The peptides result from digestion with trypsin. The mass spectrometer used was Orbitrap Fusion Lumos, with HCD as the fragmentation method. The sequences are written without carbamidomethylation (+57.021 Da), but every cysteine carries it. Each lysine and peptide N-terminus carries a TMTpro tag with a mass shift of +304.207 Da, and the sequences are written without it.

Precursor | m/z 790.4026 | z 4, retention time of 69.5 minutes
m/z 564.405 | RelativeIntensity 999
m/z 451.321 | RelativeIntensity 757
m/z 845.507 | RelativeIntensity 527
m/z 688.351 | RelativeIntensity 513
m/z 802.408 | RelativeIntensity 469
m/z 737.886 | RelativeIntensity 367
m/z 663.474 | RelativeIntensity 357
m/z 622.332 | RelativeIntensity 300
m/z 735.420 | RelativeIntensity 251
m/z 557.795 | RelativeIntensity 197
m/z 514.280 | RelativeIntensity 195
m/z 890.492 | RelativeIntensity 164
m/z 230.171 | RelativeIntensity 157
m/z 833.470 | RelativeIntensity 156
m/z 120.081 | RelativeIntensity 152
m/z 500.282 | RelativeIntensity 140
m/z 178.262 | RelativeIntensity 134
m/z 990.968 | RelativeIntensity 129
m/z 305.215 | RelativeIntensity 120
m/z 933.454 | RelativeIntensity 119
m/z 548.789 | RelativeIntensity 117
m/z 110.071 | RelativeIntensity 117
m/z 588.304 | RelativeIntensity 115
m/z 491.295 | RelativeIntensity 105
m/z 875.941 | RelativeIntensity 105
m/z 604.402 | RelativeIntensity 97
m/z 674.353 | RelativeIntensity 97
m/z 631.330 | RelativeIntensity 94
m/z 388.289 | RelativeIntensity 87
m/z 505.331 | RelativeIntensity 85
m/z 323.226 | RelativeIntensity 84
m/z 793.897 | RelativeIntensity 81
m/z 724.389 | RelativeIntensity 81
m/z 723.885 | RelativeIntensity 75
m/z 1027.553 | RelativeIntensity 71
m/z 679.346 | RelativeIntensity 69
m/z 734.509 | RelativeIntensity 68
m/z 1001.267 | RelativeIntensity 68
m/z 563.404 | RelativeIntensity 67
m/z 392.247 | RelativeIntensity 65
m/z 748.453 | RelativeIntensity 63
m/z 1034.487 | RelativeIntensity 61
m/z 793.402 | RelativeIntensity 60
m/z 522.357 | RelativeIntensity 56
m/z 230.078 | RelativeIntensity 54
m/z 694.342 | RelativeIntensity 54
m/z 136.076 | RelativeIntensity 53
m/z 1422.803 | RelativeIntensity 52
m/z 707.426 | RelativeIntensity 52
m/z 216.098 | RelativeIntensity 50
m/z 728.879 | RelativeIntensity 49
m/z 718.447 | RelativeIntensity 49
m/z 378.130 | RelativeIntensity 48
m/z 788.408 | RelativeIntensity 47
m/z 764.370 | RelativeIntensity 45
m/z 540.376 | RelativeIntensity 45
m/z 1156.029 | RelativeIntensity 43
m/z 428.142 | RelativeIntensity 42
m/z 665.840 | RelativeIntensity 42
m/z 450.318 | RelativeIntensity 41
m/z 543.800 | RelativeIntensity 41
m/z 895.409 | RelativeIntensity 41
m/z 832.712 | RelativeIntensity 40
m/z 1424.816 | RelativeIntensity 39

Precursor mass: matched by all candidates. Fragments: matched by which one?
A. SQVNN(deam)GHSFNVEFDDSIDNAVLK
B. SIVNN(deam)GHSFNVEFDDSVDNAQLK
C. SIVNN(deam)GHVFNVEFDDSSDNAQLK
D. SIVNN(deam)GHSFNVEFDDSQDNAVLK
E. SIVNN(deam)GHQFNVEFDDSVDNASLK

D = SIVNN(deam)GHSFNVEFDDSQDNAVLK. Matched b and y ions: 6 for A, 19 for B, 10 for C, 22 for D and 10 for E.

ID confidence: 98%
Peak identities:
H immonium	110.071
F immonium	120.081
int SQ	216.098
int NN(deam)	230.078
whole tag	305.215
int FDD	378.130
b1	392.247
y1	451.321
b2	505.331
b7 2+	514.280
b8-H2O 2+	548.789
b8 2+	557.795
y2	564.405
b3	604.402
b9 2+	631.330
y3	663.474
b10-H2O 2+	679.346
b10 2+	688.351
b4	718.447
b11-H2O 2+	728.879
y4	734.509
b11 2+	737.886
b12-H2O 2+	793.402
b12-NH3 2+	793.897
b12 2+	802.408
b5	833.470
b13 2+	875.941
b6	890.492
b14 2+	933.454
b15 2+	990.968
b7	1027.553
b16 2+	1034.487
b18 2+	1156.029